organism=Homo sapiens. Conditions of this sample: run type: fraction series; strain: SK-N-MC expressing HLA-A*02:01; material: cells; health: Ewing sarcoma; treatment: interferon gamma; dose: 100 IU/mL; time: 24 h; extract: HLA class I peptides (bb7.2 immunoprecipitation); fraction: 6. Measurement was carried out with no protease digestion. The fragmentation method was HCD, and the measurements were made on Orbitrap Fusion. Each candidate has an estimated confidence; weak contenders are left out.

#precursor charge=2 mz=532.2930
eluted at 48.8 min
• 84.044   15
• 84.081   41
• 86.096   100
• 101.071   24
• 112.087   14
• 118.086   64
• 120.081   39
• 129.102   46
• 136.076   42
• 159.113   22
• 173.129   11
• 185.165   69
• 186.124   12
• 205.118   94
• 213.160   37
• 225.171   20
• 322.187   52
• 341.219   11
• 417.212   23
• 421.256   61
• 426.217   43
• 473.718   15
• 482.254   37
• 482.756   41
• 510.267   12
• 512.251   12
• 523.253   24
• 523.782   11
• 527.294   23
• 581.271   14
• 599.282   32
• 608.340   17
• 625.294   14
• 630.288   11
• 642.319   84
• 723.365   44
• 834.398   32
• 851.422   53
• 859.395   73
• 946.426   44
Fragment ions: 118.09 is y1 +V | 205.12 is y2 +S | 608.34 is y6 | 723.37 is y7 +D | 851.42 is y8 +Q | 426.22 is y8++ | 482.76 is y9++ +L | 213.16 is b2 +VL | 341.22 is b3 +Q | 834.40 is y8-NH3 | 417.21 is y8-H2O++ | 185.17 is a2 | 523.78 is prec-NH3++ | 84.04 is Q-NH3 immonium | 84.08 is K-NH3 immonium | 86.10 is L/I immonium | 101.07 is Q immonium | 120.08 is F immonium
Peptide call: VLQDGKFASV
Estimated confidence: 0.99
PTMs: none
Elemental formula: C48H78N12O15
Precursor error: +0.5 ppm
Bond coverage: 6 of 9
From protein: Protein-associating with the carboxyl-terminal domain of ezrin (SCYL3, Q8IZE3)
Residues: 30-39
Species: Homo sapiens
Order not fixed by the main ion series: G5-A8
Likely interfering peptide: KGYYSPYSV (2+), giving 186.12 is b2 | 512.25 is b4 | 599.28 is b5 | 859.40 is b7 | 946.43 is b8